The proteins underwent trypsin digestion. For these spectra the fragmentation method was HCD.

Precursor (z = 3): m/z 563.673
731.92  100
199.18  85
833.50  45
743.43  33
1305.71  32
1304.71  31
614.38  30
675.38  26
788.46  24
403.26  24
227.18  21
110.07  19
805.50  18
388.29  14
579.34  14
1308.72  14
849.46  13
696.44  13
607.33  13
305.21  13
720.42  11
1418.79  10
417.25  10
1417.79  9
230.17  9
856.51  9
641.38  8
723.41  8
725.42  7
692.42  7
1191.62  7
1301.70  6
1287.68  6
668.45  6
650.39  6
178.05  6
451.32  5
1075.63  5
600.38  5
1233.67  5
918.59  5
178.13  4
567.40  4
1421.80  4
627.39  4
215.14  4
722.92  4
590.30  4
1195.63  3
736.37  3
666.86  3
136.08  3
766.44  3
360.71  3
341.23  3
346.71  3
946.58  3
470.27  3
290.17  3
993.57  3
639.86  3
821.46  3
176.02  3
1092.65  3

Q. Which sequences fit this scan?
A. GTEK(tmtpro)LIEYK(tmtpro) (confidence 95%)

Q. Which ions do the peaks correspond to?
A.
451.32 → y(1)
614.38 → y(2)
743.43 → y(3)
856.51 → y(4)
720.42 → b(4)
360.71 → b(4)^2+
833.50 → b(5)
417.25 → b(5)^2+
946.58 → b(6)
1075.63 → b(7)
725.42 → y(3)-H2O
692.42 → a(4)
805.50 → a(5)
918.59 → a(6)
136.08 → Imm-Y
305.21 → tag ion

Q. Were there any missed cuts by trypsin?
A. Uncut after K4; total 1.

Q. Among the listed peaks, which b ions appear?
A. b4, b5, b6 and b7.